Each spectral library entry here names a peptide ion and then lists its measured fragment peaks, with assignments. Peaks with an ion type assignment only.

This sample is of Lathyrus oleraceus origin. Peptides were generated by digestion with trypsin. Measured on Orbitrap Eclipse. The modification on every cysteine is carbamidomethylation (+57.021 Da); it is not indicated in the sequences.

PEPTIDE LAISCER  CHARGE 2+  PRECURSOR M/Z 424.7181
84.04 4 imm E-H2O
86.10 100 imm L/I
102.06 1 imm E
112.09 1 imm R-NH3
133.04 1 imm C(cam)
157.13 40 a(2)
158.09 2 y(1)-NH3
173.13 2 internal IS-CO
175.12 16 y(1)
185.13 17 b(2)
201.12 2 internal IS
248.07 2 internal SC
287.14 3 y(2)-NH3
290.08 2 internal CE
304.16 3 y(2)
332.66 1 y(5)++
377.11 2 internal SCE
447.17 4 y(3)-NH3
464.19 10 y(3)
533.22 1 y(4)-H2O
534.20 6 y(4)-NH3
551.22 73 y(4)
646.30 3 y(5)-H2O
647.28 3 y(5)-NH3
664.31 73 y(5)
717.34 2 y(6)-H2O
718.32 1 y(6)-NH3
735.34 41 y(6)
Chance of being right: 99%

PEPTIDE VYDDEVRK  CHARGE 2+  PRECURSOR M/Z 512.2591
84.08 2 imm K-NH3
129.10 1 y(1)-H2O
130.09 1 y(1)-NH3
136.07 56 imm Y
147.11 2 y(1)
235.14 64 a(2)
251.10 2 internal YD-CO
263.14 9 b(2)
279.10 4 internal YD
303.21 3 y(2)
323.68 3 y(5)++
360.10 2 internal DDE
378.17 3 b(3)
381.19 7 y(6)++
394.13 2 internal YDD
402.28 12 y(3)
453.72 2 y(7)-H2O++
454.21 1 y(7)-NH3++
462.73 36 y(7)++
503.25 1 precursor-H2O++
531.33 14 y(4)
628.34 1 y(5)-H2O
646.35 26 y(5)
743.37 5 y(6)-H2O
744.35 4 y(6)-NH3
761.38 100 y(6)
877.40 1 b(7)
906.43 2 y(7)-H2O
924.44 39 y(7)
Chance of being right: 99%

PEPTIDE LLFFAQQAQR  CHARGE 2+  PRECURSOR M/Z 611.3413
86.10 12 imm L/I
120.08 37 imm F
158.09 2 y(1)-NH3
175.12 13 y(1)
199.18 71 a(2)
200.10 2 internal AQ
227.18 45 b(2)
233.17 6 internal LF-CO
261.16 4 internal LF
267.15 27 internal FF-CO
286.15 2 y(2)-NH3
295.15 13 internal FF
303.18 7 y(2)
315.67 2 y(5)++
328.16 2 internal AQQ
351.19 2 y(6)++
366.18 7 internal FFA
374.21 6 y(3)
374.25 9 b(3)
408.23 3 internal LFF
416.21 2 y(7)-NH3++
424.72 6 y(7)++
479.26 3 internal LFFA
485.25 3 y(4)-NH3
489.75 1 y(8)-NH3++
494.24 2 internal FFAQ
498.26 7 y(8)++
502.27 20 y(4)
613.31 5 y(5)-NH3
630.33 39 y(5)
684.34 7 y(6)-NH3
701.37 98 y(6)
830.47 2 b(7)-H2O
831.42 4 y(7)-NH3
848.44 99 y(7)
978.48 4 y(8)-NH3
995.51 100 y(8)
1108.59 6 y(9)
Chance of being right: 99%